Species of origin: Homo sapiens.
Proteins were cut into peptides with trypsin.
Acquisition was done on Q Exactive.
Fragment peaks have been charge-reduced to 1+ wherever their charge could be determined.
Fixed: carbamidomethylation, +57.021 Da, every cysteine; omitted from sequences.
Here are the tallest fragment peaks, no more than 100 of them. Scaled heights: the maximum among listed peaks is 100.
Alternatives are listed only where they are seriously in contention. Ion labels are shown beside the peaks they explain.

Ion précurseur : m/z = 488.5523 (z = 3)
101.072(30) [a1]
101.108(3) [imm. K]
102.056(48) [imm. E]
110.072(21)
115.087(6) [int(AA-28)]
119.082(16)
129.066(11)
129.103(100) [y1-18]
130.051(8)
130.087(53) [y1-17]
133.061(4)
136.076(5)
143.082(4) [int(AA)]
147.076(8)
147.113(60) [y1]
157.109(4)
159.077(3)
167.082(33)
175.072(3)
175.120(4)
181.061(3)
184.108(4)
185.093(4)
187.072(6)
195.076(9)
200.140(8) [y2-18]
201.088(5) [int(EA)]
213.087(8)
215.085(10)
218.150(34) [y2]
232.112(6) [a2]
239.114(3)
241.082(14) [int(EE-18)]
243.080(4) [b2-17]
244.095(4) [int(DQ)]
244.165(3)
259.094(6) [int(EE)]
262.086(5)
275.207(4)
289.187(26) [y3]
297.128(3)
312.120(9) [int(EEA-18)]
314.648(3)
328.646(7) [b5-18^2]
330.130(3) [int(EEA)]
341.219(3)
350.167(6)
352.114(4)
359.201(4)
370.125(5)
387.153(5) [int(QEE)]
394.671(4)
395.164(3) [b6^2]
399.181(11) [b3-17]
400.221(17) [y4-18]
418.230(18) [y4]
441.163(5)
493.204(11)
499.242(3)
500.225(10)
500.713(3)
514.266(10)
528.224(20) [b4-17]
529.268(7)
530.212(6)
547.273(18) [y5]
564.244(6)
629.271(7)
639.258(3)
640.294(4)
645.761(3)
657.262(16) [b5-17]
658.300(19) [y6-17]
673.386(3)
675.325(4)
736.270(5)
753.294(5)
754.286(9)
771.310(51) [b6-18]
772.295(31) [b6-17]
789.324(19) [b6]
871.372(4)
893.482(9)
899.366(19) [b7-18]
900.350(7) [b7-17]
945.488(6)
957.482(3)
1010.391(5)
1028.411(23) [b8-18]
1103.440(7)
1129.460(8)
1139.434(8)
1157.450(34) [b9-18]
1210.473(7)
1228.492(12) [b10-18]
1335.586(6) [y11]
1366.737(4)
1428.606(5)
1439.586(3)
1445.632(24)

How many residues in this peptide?
12 residues long.

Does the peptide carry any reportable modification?
No reportable modification.

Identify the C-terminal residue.
K, that is, lysine.

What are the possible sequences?
QMREEDQEEAAK (firm)

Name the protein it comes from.
Ribosome biogenesis regulatory protein homolog (RRS1, Q15050), residues 291 to 302.